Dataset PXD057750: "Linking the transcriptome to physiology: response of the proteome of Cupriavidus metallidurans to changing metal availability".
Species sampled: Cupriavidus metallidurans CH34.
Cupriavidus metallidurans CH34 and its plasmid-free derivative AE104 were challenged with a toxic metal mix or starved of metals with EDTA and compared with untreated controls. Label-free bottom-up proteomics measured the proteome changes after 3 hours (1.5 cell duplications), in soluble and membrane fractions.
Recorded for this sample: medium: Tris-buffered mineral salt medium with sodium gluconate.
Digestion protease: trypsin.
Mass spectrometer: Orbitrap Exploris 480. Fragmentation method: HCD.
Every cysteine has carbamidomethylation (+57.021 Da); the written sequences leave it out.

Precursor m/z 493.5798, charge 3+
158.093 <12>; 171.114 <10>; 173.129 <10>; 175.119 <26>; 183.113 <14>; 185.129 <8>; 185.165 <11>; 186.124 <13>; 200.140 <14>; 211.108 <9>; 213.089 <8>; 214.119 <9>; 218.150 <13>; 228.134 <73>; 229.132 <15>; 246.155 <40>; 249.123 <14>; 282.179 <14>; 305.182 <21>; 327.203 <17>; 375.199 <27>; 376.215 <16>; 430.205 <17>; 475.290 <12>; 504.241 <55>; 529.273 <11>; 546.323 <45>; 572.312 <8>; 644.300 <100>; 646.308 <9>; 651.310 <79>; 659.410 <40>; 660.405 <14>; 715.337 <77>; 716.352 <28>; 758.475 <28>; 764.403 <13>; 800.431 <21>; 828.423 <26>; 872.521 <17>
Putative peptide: SRADVDALFEEAR, probability 99%
Elemental formula: C62H99N19O23 | Theoretical neutral mass: 1477.7161 Da | Error: +1.0 ppm | Taxon: Cupriavidus metallidurans | Order not shown by the fragments: S1-A3
Marked peaks: b3++ (158.09), y1 (175.12), internal-AL (185.13), y2-NH3 (229.13), y2 (246.16), y3 (375.20), b4 (430.21), y4 (504.24), b5 (529.27), b6 (644.30), y5 (651.31), b7 (715.34), a8 (800.43), b8 (828.42)
Probably mixed in: INVLAVASAK, 2+, precursor 493.31. Ions: y2 (218.15), b2 (228.13), y3 (305.18), b3 (327.20), y5 (475.29), y6 (546.32), y7 (659.41), y8 (758.48), y9 (872.52)